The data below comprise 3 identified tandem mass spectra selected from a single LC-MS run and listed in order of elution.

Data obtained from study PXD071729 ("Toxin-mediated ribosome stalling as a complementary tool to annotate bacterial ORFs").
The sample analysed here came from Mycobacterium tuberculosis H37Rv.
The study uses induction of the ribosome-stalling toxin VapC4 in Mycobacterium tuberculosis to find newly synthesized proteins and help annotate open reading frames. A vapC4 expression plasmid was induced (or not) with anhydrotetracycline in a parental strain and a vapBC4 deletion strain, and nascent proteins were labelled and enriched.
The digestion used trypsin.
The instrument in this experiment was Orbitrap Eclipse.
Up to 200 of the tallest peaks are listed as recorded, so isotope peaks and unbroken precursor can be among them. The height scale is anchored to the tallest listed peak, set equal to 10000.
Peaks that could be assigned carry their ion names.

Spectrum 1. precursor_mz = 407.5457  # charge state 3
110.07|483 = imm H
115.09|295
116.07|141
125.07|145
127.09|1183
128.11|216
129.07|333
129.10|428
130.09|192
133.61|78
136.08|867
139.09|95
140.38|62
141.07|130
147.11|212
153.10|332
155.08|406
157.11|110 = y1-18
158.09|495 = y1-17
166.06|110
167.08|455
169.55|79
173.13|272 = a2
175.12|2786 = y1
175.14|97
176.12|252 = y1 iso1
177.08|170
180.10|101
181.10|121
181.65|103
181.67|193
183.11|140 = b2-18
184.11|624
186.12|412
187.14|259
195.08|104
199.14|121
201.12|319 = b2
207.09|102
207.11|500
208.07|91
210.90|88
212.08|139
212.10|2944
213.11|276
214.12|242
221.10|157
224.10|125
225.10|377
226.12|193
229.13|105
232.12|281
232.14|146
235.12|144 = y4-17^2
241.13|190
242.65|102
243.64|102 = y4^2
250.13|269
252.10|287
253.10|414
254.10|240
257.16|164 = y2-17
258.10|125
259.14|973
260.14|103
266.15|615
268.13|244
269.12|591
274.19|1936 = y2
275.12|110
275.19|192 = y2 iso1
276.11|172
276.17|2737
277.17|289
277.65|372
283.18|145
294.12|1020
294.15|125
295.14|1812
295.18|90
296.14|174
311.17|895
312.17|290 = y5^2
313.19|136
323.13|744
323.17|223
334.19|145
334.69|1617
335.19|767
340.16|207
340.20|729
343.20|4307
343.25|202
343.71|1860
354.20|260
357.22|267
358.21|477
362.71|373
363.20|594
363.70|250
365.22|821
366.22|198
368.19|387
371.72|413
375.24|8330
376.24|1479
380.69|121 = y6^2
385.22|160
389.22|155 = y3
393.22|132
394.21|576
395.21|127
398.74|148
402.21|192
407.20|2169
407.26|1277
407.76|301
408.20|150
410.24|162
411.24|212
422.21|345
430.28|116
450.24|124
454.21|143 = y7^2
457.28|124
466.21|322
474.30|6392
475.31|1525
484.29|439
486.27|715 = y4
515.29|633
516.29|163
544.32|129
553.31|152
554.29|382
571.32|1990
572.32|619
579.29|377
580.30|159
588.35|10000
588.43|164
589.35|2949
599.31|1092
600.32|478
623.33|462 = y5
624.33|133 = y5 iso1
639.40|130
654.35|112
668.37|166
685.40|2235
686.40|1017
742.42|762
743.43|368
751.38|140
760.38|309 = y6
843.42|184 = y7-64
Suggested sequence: VTIM[Oxidation]HHPDVR
Certainty: 0.90
Modified residues: oxidation on M4; Elemental formula: C52H85N17O15S; Precursor neutral mass: 1219.615 Da
Likely interfering peptide: AGPNVVTR [z=2] - b2 129.07, b3 226.12, y2 276.17, y3 375.24, y4 474.30, y5 588.35, y6 685.40, y7 742.42

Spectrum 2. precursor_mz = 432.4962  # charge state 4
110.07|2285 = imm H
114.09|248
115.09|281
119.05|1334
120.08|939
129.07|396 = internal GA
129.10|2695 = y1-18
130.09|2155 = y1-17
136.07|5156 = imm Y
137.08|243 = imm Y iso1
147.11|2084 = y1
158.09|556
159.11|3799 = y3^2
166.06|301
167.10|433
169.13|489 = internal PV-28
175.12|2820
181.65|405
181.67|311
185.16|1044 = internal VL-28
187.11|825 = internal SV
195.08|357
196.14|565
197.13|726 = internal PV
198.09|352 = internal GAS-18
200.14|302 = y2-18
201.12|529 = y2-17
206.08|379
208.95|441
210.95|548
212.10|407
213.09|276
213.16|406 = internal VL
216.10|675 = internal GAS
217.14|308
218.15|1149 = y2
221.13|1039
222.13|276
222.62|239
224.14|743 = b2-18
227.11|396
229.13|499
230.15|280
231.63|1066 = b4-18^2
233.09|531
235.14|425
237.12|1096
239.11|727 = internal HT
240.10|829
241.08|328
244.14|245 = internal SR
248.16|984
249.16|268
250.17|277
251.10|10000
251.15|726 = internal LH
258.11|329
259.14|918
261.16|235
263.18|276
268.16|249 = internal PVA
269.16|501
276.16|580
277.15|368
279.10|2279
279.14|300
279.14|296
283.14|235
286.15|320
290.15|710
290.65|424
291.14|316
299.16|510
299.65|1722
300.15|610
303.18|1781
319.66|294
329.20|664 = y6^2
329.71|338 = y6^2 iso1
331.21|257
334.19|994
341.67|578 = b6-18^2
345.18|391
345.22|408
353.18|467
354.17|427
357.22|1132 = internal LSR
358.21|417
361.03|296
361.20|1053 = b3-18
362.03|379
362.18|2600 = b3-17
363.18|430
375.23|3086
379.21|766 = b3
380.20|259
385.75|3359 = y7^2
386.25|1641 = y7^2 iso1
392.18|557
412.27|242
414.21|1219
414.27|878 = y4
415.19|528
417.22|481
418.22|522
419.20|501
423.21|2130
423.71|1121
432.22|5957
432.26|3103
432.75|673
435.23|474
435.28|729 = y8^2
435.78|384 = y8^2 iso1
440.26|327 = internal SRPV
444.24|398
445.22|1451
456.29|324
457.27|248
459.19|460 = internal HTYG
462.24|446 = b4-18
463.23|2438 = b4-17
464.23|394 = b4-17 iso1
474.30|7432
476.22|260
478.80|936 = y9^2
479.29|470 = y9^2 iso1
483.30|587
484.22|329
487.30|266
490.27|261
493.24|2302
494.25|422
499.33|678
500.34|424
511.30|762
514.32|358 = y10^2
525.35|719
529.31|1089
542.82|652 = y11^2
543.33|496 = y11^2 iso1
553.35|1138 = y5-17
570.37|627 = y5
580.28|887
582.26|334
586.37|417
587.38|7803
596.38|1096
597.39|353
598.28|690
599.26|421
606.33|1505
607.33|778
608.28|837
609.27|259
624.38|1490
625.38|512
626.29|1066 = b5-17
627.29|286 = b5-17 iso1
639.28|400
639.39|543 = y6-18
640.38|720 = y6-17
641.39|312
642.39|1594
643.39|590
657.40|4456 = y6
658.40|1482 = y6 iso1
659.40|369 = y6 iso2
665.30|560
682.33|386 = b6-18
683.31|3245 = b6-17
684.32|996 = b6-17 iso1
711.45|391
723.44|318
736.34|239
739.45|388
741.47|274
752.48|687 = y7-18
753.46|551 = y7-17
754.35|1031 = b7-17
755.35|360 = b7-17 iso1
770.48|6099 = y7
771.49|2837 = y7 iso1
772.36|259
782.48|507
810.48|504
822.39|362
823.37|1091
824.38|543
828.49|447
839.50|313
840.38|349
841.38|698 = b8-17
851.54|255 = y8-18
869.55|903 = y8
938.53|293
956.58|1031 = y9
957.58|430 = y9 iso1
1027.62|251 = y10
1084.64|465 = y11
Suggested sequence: QLHTYGASVLSRPVAK
Certainty: 0.99
Modified residues: none; Elemental formula: C77H127N23O22; Precursor neutral mass: 1725.956 Da
Likely interfering peptide: DYLVVTR [z=2] - y1 175.12, y2 276.16, b2 279.10, y3 375.23, b3 392.18, y4 474.30, y5 587.38

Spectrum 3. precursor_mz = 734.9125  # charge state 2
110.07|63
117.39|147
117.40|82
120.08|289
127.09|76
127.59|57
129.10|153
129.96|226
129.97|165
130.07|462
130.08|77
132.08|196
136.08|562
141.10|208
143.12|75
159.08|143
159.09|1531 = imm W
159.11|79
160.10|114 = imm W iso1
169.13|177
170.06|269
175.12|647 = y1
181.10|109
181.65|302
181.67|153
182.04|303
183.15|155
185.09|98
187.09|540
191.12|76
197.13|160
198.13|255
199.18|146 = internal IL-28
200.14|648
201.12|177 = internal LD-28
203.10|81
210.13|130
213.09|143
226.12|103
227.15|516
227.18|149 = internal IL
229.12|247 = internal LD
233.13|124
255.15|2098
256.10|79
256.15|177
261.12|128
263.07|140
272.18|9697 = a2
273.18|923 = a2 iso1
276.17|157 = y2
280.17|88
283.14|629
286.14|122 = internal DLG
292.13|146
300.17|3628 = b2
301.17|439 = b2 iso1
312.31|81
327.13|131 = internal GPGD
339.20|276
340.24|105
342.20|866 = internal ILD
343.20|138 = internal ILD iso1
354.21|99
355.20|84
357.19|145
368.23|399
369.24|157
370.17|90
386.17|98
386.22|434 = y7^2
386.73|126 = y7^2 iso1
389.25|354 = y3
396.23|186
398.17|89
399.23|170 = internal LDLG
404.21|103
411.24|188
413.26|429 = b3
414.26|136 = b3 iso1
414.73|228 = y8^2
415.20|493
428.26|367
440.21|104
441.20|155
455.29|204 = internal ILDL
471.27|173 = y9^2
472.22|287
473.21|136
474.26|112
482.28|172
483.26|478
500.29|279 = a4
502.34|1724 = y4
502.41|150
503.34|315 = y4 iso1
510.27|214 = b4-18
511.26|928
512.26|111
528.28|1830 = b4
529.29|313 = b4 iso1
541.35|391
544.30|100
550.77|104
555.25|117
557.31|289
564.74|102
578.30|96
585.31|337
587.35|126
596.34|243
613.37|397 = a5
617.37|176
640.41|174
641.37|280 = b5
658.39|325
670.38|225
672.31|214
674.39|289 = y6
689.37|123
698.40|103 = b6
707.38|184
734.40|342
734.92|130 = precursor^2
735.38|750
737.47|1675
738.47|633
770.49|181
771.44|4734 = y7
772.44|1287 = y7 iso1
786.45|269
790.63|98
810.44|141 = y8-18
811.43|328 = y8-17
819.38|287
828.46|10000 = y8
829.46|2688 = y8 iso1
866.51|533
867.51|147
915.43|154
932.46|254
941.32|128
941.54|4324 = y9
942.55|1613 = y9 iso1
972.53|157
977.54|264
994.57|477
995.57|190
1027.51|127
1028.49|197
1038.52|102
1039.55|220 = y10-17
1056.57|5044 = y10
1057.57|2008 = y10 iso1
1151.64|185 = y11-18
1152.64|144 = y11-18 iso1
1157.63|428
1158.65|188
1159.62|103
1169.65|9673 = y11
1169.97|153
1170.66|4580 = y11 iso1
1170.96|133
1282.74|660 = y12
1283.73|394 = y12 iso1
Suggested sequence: WILDLGPGDILTR
Certainty: 0.99
Modified residues: none; Elemental formula: C68H109N17O19; Precursor neutral mass: 1467.810 Da